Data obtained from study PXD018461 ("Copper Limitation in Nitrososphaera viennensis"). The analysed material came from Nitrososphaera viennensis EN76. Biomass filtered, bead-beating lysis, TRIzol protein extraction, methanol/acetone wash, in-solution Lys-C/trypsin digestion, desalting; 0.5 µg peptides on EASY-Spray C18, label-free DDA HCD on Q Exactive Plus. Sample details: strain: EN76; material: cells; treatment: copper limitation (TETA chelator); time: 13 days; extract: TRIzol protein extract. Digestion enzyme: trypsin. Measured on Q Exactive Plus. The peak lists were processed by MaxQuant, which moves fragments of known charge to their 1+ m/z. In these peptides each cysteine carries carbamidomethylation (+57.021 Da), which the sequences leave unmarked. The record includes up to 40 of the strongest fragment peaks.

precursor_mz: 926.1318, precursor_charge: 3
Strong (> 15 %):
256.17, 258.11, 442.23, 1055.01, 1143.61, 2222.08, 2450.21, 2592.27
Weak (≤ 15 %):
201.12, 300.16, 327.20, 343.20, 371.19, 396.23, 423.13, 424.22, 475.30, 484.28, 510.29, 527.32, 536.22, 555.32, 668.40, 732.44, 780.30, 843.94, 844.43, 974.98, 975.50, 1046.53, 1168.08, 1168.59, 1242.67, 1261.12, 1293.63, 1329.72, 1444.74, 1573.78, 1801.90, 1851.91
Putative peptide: ALAADIICFDLEDSVPANEKETARK
Probability: 99%
Other candidates: none
Modified residues: only the fixed ones; Monoisotopic mass: 2775.3749 Da; Intensity explained: 90%; Backbone bonds with an ion: 16 of 24; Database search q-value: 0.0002; Measured neutral mass: 2775.374 Da; Order not shown by the fragments: A1-L2, P16-E19, K20-E21, T22-K25
Interpreted peaks: 475.30 -> y(4) | 732.44 -> y(6) +KE | 1143.61 -> y(10) | 1242.67 -> y(11) +V | 1329.72 -> y(12) +S | 1444.74 -> y(13) +D | 1573.78 -> y(14) +E | 843.94 -> y(15) 2+ +L | 1801.90 -> y(16) +D | 974.98 -> y(17) 2+ +F | 1055.01 -> y(18) 2+ +C | 2222.08 -> y(19) +I | 1168.08 -> y(20) 2+ +I | 2450.21 -> y(21) +D | 1261.12 -> y(22) 2+ +A | 2592.27 -> y(23) +A | 256.17 -> b(3) +ALA | 327.20 -> b(4) +A | 442.23 -> b(5) +D | 555.32 -> b(6) +I | 668.40 -> b(7) +I | 975.50 -> b(9) +CF | 424.22 -> b(5)-H2O | 527.32 -> a(6) | 258.11 -> internal AAD | 300.16 -> internal ADI | 371.19 -> internal LAAD | 423.13 -> internal CFD | 536.22 -> internal ICFD